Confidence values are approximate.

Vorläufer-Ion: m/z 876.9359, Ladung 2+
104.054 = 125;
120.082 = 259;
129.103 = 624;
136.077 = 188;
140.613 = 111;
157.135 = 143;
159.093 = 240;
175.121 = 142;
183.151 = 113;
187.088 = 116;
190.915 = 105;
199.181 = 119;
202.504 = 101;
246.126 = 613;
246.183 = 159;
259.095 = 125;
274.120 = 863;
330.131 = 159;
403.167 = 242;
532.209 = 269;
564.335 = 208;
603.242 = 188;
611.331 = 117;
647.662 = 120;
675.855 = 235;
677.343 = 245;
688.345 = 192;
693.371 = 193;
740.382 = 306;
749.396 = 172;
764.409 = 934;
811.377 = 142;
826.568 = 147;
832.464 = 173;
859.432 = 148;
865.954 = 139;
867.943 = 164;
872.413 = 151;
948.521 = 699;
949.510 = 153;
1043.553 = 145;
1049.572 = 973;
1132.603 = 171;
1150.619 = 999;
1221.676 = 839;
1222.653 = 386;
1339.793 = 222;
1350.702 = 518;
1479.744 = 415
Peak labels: 564.34 (y(4)+); 693.37 (y(5)+ +E); 764.41 (y(6)+ +A); 948.52 (y(8)+ +AI); 1049.57 (y(9)+ +T); 1150.62 (y(10)+ +T); 1221.68 (y(11)+ +A); 611.33 (y(11)++); 1350.70 (y(12)+ +E); 675.86 (y(12)++); 1479.74 (y(13)+ +E); 740.38 (y(13)++); 274.12 (b(2)+ +SW); 403.17 (b(3)+ +E); 532.21 (b(4)+ +E); 603.24 (b(5)+ +A); 129.10 (y(1)-H2O+); 1132.60 (y(10)-H2O+); 246.13 (a(2)+); 259.10 (int EE); 330.13 (int EEA); 120.08 (immonium F); 159.09 (immonium W)
Best hit: SWEEATTAIAENFRK
Confidence: 0.99
Mods: none
Molecular formula: C77H117N21O26
Precursor error: +5.4 ppm
Explained intensity: 71%
Bond coverage: 9 of 14
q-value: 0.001
Taxon: Acididesulfobacillus acetoxydans
Measured neutral mass: 1751.857 Da
Cleavage: one end was not made by the enzyme
Residues whose order the peaks leave open: S1-W2, A8-I9, N12-K15

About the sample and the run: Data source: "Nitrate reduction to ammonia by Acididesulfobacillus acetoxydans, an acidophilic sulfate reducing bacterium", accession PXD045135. Sample organism: Acididesulfobacillus acetoxydans. Conditions of this sample: strain: DSM 29876; material: cells; medium: anoxic basal medium with glycerol and yeast extract; time: mid-exponential phase; treatment: nitrate as electron acceptor (20 mM nitrate). The peptides result from digestion with trypsin. Precursors were fragmented using HCD; instrument: Orbitrap Exploris 480.